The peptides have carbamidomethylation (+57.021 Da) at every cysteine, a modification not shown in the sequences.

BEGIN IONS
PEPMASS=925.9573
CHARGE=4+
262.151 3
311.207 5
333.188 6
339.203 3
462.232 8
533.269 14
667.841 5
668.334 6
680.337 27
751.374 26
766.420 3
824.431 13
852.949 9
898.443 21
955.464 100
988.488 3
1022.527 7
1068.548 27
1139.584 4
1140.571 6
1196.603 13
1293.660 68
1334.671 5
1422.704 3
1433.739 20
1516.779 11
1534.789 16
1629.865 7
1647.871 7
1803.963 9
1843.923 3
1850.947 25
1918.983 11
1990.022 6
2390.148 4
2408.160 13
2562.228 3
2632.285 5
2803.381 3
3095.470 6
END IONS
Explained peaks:
  262.151 y2
  333.188 y3
  339.203 int. PGAI
  462.232 y4
  533.269 y5
  667.841 b13 2+
  680.337 y6
  751.374 y7
  824.431 b8
  852.949 b17 2+
  898.443 y8
  955.464 y9
  1022.527 b10
  1068.548 y10
  1139.584 y11
  1196.603 y12
  1293.660 y13
  1334.671 b13
  1422.704 y14
  1433.739 b14
  1516.779 b15-H2O
  1534.789 b15
  1629.865 b16-H2O
  1647.871 b16
  1803.963 b18
  1918.983 b19
  1990.022 b20
  2390.148 b24-H2O
  2408.160 b24
  2562.228 b26
  2803.381 b29
Peptide call: GPDGELVRPTPSQVTLGVDASSDEPGAIGFAFAEASR, firm
Elemental formula: C160H250N44O57
Share of listed intensity explained: 88%
Bond coverage: 23 of 36
Residues the ladder does not order: G1-R8, P9-T10, P11-Q13, S21-D23, S36-R37

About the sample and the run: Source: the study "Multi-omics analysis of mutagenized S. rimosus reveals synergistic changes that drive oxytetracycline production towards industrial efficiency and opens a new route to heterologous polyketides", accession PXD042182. This sample is of Streptomyces rimosus subsp. rimosus origin. Sample details: material: cells. Enzyme used for proteolysis: trypsin. Instrument = Q Exactive HF. Peaks come from MaxQuant's processed lists, in which most multiply charged fragments are given as 1+.